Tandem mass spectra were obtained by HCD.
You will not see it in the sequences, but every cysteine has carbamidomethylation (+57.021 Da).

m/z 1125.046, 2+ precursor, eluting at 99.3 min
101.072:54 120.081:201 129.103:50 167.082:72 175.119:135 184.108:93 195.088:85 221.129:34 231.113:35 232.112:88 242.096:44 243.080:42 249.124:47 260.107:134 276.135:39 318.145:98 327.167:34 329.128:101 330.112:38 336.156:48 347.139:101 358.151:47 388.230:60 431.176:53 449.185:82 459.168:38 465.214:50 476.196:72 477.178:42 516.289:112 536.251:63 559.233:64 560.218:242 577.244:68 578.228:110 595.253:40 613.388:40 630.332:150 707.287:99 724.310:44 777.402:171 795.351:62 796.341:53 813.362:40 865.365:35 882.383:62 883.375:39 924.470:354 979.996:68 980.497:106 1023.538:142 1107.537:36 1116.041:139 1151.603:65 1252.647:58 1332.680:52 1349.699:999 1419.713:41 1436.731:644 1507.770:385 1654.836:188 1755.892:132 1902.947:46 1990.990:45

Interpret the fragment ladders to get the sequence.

Precursor m/z 1125.046 at 2+ works out to 2248.077 Da neutral mass.

From a start of water plus a proton (19.018), the y ions read from the C-terminal end:
y1 175.119: +156.101 = R
y3 388.230: +213.111 = possibly G + R, or N + V
y? 516.289: +128.059 = possibly Q, or A + G
y? 630.332: +114.043 = N
y? 777.402: +147.070 = F
y? 924.470: +147.068 = F
y? 1023.538: +99.068 = V
y? 1151.603: +128.065 = Q
y? 1252.647: +101.044 = T
y? 1349.699: +97.052 = P
y? 1436.731: +87.032 = S
y? 1507.770: +71.039 = A
y? 1654.836: +147.066 = F
y? 1755.892: +101.056 = T
y? 1902.947: +147.055 = F
From the final y ion to the whole peptide (MH+): 346.14 = residues not identified by this step

b ladder, starting at 1.007 for a proton, read from the N-terminus:
b2 260.107: +259.100 = possibly C(+57.02) + V, or M + Q
b3 347.139: +87.032 = S
b5 595.253: +248.114 = possibly F + T
b7 813.362: +218.109 = possibly A + F

Result: <gap 259.100>SFTFASPTQVFFN<gap 128.059><gap 213.111>R, incomplete where a mass is shown.

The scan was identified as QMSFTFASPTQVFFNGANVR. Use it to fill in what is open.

259.100: QM, 259.099 by calculation
128.059: GA, 128.059 by calculation
213.111: NV, 213.111 by calculation
Its calculated mass is 2248.074 Da, and the precursor gives 2248.077.

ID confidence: secure
Interpreted peaks:
ion	m/z
y1 +R	175.119
y3 +NV	388.230
y5 +GA	516.289
y6 +N	630.332
y7 +F	777.402
y8 +F	924.470
y9 +V	1023.538
y10 +Q	1151.603
y11 +T	1252.647
y12 +P	1349.699
y13 +S	1436.731
y14 +A	1507.770
y15 +F	1654.836
y16 +T	1755.892
y17 +F	1902.947
b2 +QM	260.107
b3 +S	347.139
b5 +FT	595.253
b7 +FA	813.362
y12-NH3	1332.680
y13-NH3	1419.713
b2-H2O	242.096
b2-NH3	243.080
b3-H2O	329.128
b3-NH3	330.112
b4-H2O	476.196
b4-NH3	477.178
b5-H2O	577.244
b5-NH3	578.228
b6-H2O	724.310
b7-H2O	795.351
b7-NH3	796.341
b8-H2O	882.383
b8-NH3	883.375
a1	101.072
a2	232.112
precursor-H2O(2+)	1116.041
internal FT-CO	221.129
internal FT-H2O	231.113
internal FT	249.124
internal SFT-H2O	318.145
internal PTQ	327.167
internal SFT	336.156
imm F	120.081